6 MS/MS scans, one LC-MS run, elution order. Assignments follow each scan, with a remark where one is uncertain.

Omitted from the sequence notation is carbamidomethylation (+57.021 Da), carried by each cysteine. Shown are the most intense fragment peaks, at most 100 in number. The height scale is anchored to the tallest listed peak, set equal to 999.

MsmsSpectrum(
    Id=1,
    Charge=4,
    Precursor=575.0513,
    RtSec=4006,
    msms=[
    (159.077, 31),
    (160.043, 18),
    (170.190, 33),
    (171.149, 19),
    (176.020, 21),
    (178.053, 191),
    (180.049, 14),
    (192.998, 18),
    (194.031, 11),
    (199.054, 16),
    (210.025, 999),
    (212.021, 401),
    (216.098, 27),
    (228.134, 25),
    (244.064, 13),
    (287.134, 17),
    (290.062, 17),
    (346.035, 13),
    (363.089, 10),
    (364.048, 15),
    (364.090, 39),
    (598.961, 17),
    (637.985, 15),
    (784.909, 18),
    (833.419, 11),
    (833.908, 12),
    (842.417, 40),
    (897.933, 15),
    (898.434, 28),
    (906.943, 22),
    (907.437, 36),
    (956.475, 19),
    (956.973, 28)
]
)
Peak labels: no ion series assigned
Leading candidate: no confident match

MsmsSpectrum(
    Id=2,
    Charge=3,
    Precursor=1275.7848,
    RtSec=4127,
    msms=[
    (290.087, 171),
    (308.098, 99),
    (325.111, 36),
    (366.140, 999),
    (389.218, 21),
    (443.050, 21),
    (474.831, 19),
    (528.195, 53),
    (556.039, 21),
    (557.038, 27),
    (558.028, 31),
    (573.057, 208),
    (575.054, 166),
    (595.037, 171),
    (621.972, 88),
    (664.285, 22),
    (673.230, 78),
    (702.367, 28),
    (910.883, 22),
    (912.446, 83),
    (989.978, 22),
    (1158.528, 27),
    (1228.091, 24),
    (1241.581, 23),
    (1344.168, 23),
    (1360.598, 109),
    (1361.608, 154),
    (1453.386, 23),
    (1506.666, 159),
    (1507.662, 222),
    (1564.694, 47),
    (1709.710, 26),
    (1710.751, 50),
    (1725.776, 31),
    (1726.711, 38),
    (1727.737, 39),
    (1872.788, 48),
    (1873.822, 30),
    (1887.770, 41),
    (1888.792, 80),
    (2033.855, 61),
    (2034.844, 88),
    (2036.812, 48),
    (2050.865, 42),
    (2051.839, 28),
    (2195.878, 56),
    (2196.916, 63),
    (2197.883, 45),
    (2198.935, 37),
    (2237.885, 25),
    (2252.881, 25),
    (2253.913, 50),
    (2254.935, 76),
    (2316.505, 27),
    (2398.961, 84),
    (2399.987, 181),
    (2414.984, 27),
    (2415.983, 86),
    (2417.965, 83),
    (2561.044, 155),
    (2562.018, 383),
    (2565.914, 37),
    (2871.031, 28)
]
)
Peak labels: no ion series assigned
Leading candidate: unassigned

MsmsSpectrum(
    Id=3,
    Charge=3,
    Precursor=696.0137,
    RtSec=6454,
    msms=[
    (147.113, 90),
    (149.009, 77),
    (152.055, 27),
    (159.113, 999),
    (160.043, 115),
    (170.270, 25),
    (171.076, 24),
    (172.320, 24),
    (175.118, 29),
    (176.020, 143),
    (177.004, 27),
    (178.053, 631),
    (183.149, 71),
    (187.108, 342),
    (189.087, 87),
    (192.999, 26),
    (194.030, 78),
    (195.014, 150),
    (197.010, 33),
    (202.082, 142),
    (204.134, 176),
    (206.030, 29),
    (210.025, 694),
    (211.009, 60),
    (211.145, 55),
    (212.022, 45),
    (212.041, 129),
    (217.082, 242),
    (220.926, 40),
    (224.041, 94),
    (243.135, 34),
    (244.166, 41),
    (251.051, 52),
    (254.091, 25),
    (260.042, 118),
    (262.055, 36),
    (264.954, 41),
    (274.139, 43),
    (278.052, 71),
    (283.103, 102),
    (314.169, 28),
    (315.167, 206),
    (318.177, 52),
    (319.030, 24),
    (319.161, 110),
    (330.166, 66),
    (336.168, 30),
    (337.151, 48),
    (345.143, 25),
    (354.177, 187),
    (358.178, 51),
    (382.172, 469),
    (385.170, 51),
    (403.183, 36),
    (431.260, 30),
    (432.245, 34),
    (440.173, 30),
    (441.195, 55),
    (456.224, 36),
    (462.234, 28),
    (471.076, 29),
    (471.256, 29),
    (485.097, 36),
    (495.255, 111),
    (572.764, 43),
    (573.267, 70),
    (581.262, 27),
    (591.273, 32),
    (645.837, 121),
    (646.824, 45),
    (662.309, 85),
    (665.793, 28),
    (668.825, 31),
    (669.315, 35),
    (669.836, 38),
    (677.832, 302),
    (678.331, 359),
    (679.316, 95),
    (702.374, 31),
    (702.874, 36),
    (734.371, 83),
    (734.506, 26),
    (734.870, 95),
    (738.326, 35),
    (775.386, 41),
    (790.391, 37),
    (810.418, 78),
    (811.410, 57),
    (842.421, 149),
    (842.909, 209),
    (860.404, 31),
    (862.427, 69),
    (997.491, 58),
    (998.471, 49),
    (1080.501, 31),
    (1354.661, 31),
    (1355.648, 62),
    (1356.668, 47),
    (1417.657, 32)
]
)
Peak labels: no ion series assigned
Leading candidate: no confident match

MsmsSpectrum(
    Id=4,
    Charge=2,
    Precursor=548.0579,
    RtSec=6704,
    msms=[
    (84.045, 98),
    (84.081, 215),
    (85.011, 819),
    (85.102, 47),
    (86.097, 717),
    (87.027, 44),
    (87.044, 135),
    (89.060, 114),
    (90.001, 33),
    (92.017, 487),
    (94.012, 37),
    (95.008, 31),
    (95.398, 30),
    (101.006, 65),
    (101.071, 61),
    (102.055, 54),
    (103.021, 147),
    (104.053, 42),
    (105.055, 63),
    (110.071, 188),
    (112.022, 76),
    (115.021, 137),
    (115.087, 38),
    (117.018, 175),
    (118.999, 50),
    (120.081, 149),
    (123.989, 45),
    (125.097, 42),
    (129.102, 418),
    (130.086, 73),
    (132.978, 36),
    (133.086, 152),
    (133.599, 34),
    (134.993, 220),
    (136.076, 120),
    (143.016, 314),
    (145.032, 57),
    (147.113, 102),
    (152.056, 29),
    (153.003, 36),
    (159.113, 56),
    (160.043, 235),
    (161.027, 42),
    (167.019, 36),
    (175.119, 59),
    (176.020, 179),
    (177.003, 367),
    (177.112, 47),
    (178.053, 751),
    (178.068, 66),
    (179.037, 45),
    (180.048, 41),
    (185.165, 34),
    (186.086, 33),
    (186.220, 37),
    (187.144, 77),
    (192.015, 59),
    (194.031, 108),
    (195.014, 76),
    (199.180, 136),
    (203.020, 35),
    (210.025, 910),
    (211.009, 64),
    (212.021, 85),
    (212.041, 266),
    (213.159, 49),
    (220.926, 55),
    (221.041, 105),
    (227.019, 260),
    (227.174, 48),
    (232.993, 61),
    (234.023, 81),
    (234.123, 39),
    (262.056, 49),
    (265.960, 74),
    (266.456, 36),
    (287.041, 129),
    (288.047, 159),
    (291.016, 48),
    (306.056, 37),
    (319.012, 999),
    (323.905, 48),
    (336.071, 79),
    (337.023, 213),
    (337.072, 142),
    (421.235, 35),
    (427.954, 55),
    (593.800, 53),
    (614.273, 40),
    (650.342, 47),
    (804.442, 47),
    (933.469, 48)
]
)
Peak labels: no ion series assigned
Leading candidate: no reliable match

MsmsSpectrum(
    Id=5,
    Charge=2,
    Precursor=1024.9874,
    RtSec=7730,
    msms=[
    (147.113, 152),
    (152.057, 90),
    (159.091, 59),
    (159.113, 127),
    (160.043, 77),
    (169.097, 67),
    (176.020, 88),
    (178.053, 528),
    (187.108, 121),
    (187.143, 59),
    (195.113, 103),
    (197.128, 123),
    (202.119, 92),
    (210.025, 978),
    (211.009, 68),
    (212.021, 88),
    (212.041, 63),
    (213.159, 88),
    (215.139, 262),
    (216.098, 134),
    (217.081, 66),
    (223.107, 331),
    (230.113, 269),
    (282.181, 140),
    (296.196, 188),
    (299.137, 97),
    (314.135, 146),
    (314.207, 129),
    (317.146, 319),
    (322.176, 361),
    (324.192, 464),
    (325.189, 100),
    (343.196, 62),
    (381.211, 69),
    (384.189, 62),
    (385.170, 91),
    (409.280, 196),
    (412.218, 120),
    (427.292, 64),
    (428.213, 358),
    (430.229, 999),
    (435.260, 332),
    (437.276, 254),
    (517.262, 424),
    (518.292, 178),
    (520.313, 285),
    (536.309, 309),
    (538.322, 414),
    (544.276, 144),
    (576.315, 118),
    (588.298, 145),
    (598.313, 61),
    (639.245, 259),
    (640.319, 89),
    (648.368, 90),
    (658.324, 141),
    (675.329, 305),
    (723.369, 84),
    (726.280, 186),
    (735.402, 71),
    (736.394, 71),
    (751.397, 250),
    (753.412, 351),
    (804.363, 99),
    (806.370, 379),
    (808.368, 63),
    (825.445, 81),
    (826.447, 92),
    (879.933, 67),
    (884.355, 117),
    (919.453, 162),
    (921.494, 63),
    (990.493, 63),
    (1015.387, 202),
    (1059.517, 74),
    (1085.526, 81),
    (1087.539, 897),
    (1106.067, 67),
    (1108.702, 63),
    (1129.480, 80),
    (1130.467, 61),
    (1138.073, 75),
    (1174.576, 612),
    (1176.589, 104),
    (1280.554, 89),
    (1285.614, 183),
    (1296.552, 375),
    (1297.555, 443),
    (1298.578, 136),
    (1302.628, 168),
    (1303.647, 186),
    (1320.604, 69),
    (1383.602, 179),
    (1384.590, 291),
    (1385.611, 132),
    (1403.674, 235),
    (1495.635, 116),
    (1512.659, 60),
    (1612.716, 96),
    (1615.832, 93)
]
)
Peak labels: no ion series assigned
Leading candidate: not identified

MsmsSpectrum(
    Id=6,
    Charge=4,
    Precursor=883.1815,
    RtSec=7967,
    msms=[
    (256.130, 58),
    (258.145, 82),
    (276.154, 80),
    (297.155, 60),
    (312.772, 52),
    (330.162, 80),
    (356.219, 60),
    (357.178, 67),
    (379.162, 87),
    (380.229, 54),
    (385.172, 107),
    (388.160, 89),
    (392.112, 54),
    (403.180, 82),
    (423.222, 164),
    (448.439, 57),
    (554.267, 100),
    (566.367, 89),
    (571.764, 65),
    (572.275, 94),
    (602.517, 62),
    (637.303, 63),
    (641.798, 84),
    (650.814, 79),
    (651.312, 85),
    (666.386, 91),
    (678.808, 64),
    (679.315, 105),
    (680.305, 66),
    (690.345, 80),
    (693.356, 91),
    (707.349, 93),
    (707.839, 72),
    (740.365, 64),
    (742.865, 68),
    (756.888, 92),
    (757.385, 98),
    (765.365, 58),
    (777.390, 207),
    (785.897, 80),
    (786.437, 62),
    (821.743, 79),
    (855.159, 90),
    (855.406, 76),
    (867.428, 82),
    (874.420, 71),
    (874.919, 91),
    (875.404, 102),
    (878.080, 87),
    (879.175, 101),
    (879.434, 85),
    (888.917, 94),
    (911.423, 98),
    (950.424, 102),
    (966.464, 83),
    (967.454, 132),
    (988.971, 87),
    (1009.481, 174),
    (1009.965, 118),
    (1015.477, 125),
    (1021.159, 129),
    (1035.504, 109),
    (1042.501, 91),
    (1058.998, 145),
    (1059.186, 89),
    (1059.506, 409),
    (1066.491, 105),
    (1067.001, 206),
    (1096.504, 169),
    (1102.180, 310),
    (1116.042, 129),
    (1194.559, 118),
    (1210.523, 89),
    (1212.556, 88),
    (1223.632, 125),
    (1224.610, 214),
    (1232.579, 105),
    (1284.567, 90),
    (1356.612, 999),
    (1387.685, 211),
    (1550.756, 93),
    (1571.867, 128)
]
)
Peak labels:
276.15	y2 +EK
423.22	y3 +F
554.27	y4 +M
967.45	y8
1096.50	y9 +E
1356.61	y11 +PY
678.81	y11(2+)
742.87	y12(2+) +K
1009.48	y17(2+)
1059.00	y18(2+) +V
1194.56	y21(2+) +GTI
356.22	b3 +LLE
650.81	b11(2+)
707.35	b12(2+) +I
756.89	b13(2+) +V
258.15	y2-H2O
950.42	y8-NH3
641.80	b11-H2O(2+)
357.18	ENL internal
651.31	b11(2+) M+1
679.32	y11(2+) M+1
757.39	b13(2+) M+1
Leading candidate: LLEDYKNEHGTIVGYQNAKPYEGENLMFEK [0.90]
Matched intensity: 34%
Backbone bonds with an ion: 12 of 29
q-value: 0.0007

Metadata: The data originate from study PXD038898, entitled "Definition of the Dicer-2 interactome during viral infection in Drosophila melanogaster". The sample analysed here came from Drosophila melanogaster. The study maps in vivo protein partners of Dicer-2 in adult fruit flies by anti-GFP immunoprecipitation and mass spectrometry. Dicer-2 null flies complemented with wild-type, helicase-mutant or RNase III-mutant GFP::Dicer-2 were compared with control lines (wild-type and GFP-expressing) after mock (TRIS) or Drosophila C virus injection, in triplicate. Whole flies lysed, anti-GFP immunoprecipitation (uMACS), methanol/ammonium acetate precipitation, reduction-alkylation, trypsin digestion; nanoLC C18 reversed-phase, Q Exactive Plus, positive mode DDA, HCD; spectral counting. Sample details: material: whole adult flies; extract: anti-GFP immunoprecipitate. Proteins were subjected to digestion with trypsin.